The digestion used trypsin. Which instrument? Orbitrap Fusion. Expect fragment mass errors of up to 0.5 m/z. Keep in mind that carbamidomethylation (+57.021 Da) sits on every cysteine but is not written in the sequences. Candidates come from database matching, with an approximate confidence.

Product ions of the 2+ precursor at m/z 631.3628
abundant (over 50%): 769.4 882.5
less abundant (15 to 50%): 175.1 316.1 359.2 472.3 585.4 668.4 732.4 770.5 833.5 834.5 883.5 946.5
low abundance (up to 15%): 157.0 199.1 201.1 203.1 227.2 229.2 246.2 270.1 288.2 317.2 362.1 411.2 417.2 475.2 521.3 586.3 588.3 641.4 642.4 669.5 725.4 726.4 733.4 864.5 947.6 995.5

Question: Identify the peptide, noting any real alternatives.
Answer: SDILTM[Oxidation]LLLAR, 0.99

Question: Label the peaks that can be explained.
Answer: 246.2 is y_2, 359.2 is y_3, 472.3 is y_4, 585.4 is y_5, 732.4 is y_6, 833.5 is y_7, 417.2 is y_7^2, 946.5 is y_8, 203.1 is b_2, 316.1 is b_3, 157.0 is y_1-18, 229.2 is y_2-17, 521.3 is y_9-18^2, 411.2 is b_4-18, 288.2 is a_3, 175.1 is y_1 or a_2, 586.3 is y_5 iso1, 733.4 is y_6 iso1, 834.5 is y_7 iso1, 947.6 is y_8 iso1

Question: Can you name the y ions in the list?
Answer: y2, y3, y4, y5, y6, y7 and y8.